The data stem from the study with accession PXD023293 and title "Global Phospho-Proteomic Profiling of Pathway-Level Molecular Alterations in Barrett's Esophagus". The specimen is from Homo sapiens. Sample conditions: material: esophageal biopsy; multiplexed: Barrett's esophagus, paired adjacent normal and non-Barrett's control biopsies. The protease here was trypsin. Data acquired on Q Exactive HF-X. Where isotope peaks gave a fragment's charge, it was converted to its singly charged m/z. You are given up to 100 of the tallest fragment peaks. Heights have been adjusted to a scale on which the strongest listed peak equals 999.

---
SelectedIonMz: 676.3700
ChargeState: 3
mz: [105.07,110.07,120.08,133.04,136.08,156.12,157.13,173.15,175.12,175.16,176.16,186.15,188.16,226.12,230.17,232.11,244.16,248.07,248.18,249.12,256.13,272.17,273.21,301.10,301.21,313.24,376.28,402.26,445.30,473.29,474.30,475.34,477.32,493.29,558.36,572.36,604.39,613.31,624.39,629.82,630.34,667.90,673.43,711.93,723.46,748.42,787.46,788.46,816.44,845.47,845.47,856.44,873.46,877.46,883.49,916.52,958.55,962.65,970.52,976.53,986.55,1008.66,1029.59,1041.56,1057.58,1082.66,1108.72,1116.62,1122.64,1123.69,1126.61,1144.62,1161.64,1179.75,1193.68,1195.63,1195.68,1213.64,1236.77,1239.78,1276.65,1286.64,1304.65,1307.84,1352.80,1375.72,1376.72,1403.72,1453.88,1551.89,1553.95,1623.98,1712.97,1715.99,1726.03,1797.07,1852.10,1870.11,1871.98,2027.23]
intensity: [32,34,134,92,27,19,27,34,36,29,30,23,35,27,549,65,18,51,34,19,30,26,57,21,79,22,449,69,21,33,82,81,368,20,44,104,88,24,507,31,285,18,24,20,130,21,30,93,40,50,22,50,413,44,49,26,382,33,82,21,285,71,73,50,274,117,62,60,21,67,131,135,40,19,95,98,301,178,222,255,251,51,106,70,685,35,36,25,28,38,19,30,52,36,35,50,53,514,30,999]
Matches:
1) [+229.1629]-REDVSGIASC[+57.0215]VFTK[+229.1629], almost certain
Modifications: a TMT 6/10/11-plex tag on the N-terminus, carbamidomethylation on C10 and a TMT 6/10/11-plex tag on K14 | Monoisotopic mass: 2026.0923 Da | Error: -2.0 ppm | Bond coverage: 10 of 13 | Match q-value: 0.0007 | Protein: LLGL scribble cell polarity complex component 2 (LLGL2, Q6P1M3)
Peak assignments: 120.08 = Imm-F, 133.04 = Imm-C(cam), 230.17 = cleaved tag, 376.28 = y1, 477.32 = y2, 613.31 = b3-NH3, 624.39 = y3, 630.34 = b3, 723.46 = y4, 816.44 = b5, 845.47 = a6, 856.44 = b6-NH3, 873.46 = b6, 883.49 = y5, 958.55 = a7, 970.52 = y6, 986.55 = b7, 1029.59 = a8, 1041.56 = y7, 1057.58 = b8, 1116.62 = a9, 1126.61 = b9-H2O, 1144.62 = b9, 1276.65 = a10, 1286.64 = b10-H2O, 1304.65 = b10, 1375.72 = a11, 1376.72 = a11 13C, 1403.72 = b11